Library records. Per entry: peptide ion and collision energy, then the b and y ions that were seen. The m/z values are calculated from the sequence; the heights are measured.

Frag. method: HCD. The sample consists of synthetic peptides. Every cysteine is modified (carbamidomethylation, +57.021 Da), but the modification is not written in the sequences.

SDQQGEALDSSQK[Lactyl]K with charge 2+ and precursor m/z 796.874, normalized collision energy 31
(147.113,30) y1
(203.066,13) b2
(331.125,19) b3
(347.229,37) y2
(439.235,18) y7 2+
(459.183,11) b4
(475.287,9) y3
(516.205,7) b5
(562.320,16) y4
(649.352,25) y5
(695.844,18) y12 2+
(764.378,21) y6
(877.463,16) y7
(948.500,18) y8
(1134.564,47) y10
(1390.681,100) y12

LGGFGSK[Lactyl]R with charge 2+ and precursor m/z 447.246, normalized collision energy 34
(171.113,23) b2
(175.119,28) y1
(228.134,12) b3
(333.682,3) y5 2+
(375.235,4) y2
(462.267,8) y3
(519.289,55) y4
(666.357,13) y5
(723.378,36) y6
(780.400,100) y7

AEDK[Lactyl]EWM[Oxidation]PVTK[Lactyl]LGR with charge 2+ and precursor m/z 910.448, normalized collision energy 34
(175.119,30) y1
(201.087,8) b2
(232.140,15) y2
(316.114,5) b3
(345.224,8) y3
(516.230,7) b4
(545.341,11) y4
(645.273,7) b5
(646.388,15) y5
(745.457,5) y6
(831.352,5) b6
(842.509,100) y7
(989.545,22) y8
(1175.624,22) y9
(1304.667,8) y10

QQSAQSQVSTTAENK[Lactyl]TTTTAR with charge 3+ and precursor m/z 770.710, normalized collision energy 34
(175.119,68) y1
(246.156,15) y2
(257.124,9) b2
(344.156,12) b3
(347.204,18) y3
(415.194,18) b4
(448.251,29) y4
(482.757,5) y8 2+
(543.252,15) b5
(549.299,44) y5
(630.284,11) b6
(650.347,100) y6
(758.343,34) b7
(850.463,34) y7
(857.411,15) b8
(964.506,70) y8
(1093.548,71) y9
(1146.539,7) b11
(1164.585,64) y10
(1265.633,35) y11
(1366.681,18) y12
(1453.713,28) y13
(1552.781,7) y14

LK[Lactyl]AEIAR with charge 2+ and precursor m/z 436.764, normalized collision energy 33
(175.119,17) y1
(246.156,4) y2
(314.207,9) b2
(359.240,14) y3
(380.222,5) y6 2+
(385.245,3) b3
(488.283,16) y4
(514.287,1) b4
(559.320,100) y5
(759.436,40) y6